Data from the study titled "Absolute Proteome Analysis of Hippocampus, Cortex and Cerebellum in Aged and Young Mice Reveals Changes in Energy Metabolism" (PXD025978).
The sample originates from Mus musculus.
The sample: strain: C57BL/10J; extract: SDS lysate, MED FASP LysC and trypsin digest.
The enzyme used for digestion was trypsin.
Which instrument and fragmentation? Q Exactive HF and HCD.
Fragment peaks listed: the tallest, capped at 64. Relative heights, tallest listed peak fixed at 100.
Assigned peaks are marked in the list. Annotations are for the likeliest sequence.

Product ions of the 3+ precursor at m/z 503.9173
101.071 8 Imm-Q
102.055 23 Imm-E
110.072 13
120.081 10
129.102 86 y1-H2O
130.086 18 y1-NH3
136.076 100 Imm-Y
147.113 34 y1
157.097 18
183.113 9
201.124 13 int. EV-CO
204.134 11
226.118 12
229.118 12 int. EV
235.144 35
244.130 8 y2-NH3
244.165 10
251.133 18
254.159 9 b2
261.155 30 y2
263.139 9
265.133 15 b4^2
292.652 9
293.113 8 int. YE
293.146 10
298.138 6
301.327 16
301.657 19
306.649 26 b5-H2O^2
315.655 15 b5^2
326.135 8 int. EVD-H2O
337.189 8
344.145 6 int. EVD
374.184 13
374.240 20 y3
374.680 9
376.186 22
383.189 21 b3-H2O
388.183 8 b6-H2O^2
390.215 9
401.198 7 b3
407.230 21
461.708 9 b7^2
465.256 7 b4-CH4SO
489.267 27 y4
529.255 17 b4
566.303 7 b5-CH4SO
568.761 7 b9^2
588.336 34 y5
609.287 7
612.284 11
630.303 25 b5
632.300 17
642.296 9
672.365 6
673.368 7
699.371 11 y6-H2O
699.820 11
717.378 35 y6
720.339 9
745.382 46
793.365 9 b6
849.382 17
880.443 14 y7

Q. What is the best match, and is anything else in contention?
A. PRM[Oxidation]QTYEVDLNK
Estimated confidence: 95%
Other contenders: nothing close

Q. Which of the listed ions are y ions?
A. y1, y2, y3, y4, y5, y6 and y7.

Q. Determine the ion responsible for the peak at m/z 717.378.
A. The identity of the m/z 717.378 peak is y6: the last 6 residues (EVDLNK), charge 1+.

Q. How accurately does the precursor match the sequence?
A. The calculated m/z equals 503.9171; accordingly, the error equals +0.5 ppm.

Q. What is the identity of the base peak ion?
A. Assignment for m/z 136.076: Imm-Y, i.e. the immonium ion of tyrosine.